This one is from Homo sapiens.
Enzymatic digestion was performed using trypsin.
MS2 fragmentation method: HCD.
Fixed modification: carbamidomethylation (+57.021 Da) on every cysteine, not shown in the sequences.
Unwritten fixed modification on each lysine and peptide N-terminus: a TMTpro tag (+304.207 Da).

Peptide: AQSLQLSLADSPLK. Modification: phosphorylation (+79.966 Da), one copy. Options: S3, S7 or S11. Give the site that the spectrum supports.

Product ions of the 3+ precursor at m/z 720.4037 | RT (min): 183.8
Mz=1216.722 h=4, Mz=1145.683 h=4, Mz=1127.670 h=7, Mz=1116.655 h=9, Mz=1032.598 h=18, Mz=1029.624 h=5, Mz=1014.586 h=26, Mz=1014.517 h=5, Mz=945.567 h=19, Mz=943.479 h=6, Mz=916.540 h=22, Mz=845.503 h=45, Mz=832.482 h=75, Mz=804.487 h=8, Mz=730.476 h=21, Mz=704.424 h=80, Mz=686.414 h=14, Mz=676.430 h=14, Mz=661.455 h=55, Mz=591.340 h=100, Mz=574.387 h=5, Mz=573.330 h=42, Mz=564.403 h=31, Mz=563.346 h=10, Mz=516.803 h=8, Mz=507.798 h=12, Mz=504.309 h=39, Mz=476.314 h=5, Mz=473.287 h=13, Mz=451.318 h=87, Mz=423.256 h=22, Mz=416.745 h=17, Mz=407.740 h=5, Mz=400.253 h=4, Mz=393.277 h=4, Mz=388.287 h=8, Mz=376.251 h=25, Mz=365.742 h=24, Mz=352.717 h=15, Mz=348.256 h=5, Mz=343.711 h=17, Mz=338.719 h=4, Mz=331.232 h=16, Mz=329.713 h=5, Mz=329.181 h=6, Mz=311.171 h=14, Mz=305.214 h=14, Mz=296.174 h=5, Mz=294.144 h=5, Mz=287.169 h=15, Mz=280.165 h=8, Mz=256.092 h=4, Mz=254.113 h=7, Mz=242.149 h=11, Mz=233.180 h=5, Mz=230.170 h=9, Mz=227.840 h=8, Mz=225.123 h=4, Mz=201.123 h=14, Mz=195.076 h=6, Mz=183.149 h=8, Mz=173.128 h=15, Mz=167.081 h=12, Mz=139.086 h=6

The site is S11, and the peptide is written AQSLQLSLADS[Phospho]PLK. A fit to y5 at 943.479, y6 at 1014.517 and b7 at 1032.598 is obtained with S11 and not with S7. On the basis of b3 at 591.340, b4 at 704.424 and b5 at 832.482, the site that fits is S11, not S3.

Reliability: very high
Interpreted peaks: 451.318 -> y1 +K, 564.403 -> y2 +L, 661.455 -> y3 +P, 331.232 -> y3++, 943.479 -> y5 +DS[Phospho], 1014.517 -> y6 +A, 376.251 -> b1 +A, 504.309 -> b2 +Q, 591.340 -> b3 +S, 704.424 -> b4 +L, 832.482 -> b5 +Q, 945.567 -> b6 +L, 1032.598 -> b7 +S, 1145.683 -> b8 +L, 1216.722 -> b9 +A, 730.476 -> y4-H3PO4, 365.742 -> y4-H3PO4++, 845.503 -> y5-H3PO4, 423.256 -> y5-H3PO4++, 916.540 -> y6-H3PO4, 1029.624 -> y7-H3PO4, 1116.655 -> y8-H3PO4, 573.330 -> b3-H2O, 686.414 -> b4-H2O, 1014.586 -> b7-H2O, 1127.670 -> b8-H2O, 348.256 -> a1, 476.314 -> a2, 563.346 -> a3, 676.430 -> a4, 804.487 -> a5, 173.128 -> int(SL-CO), 201.123 -> int(SL), 242.149 -> int(LQ), 311.171 -> int(QSL-H2O), 329.181 -> int(QSL), 305.214 -> whole tag